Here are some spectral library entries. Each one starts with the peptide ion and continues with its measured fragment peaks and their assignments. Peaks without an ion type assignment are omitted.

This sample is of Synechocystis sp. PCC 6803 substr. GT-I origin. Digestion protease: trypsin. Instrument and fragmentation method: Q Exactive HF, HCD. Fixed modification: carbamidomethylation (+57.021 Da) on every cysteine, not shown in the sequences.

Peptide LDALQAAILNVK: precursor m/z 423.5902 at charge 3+
101.07	377	immonium Q
147.11	187	y1
157.13	398	AL-CO internal
185.13	251	AL internal
201.12	180	a2
228.13	310	LN internal
229.12	410	b2
242.15	135	LQ internal
246.18	262	y2
300.16	924	b3
341.22	273	ILN internal
343.20	202	y3-NH3
360.22	445	y3
385.24	200	a4
413.24	285	b4
428.21	144	DALQ internal
473.31	999	y4
541.30	186	b5
586.39	734	y5
612.34	166	b6
657.43	452	y6
728.47	361	y7
Posterior probability: 0.99

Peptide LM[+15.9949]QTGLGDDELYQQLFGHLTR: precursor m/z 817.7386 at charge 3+
197.13	316	b2-CH4SO
233.16	758	LF-CO internal
261.13	586	b2
261.16	509	LF internal
276.17	182	y2
389.19	171	b3
389.25	302	y3
583.33	628	y5
730.40	999	y6
843.48	565	y7
896.44	447	y15++
971.54	477	y8
981.49	424	y17++
1032.01	478	y18++
1087.53	552	y19-NH3++
1099.60	625	y9
1262.66	490	y10
Posterior probability: 0.99

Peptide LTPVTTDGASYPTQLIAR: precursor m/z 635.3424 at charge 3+
136.08	764	immonium Y
171.11	84	TP-CO internal
175.12	70	y1
187.14	177	a2
197.13	89	b2-H2O
199.11	54	TP internal
215.14	147	b2
246.16	64	y2
280.17	38	TPV-H2O internal
298.18	71	TPV internal
309.16	42	PTQ-H2O internal
327.17	41	PTQ internal
359.24	67	y3
390.74	38	y7-H2O++
399.75	392	y7++
472.32	127	y4
481.28	40	y8++
514.25	87	PVTTD internal
571.27	36	PVTTDG internal
600.38	171	y5
701.43	216	y6
780.47	169	y7-H2O
798.48	999	y7
925.46	86	b10-H2O
961.55	85	y8
1048.58	103	y9
1176.64	41	y11
Posterior probability: 0.99

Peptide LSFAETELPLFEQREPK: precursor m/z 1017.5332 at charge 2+
244.17	167	y2
306.14	40	SFA internal
330.18	97	b3-H2O
348.15	32	FAE internal
348.19	48	b3
419.23	52	b4
435.19	53	SFAE internal
529.31	37	y4
548.27	52	b5
631.31	57	b6-H2O
657.37	102	y5
743.90	53	y12++
760.35	122	b7-H2O
778.36	99	b7
786.41	77	y6
808.42	34	y13++
843.94	63	y14++
873.44	55	b8-H2O
891.45	50	b8
917.47	72	y15++
933.48	82	y7
960.99	58	y16++
1008.53	73	parent-H2O++
1046.56	38	y8
1143.62	999	y9
1256.70	214	y10
1385.74	124	y11
1486.79	172	y12
1615.83	111	y13
1686.87	40	y14
1790.90	88	b15
Posterior probability: 0.99

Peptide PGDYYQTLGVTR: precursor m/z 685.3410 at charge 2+
127.09	118	a2
136.08	151	immonium Y
155.08	330	b2
175.12	240	y1
270.11	999	b3
276.17	129	y2
405.18	552	a4
432.26	380	y4
433.17	419	b4
545.34	323	y5
568.24	284	a5
596.23	193	b5
646.39	579	y6
676.34	150	parent-H2O++
676.83	194	parent-NH3++
724.29	89	b6
756.44	58	y7-H2O
757.42	136	y7-NH3
774.45	857	y7
937.51	908	y8
1100.57	266	y9
1215.60	290	y10
1272.62	521	y11
Posterior probability: 0.99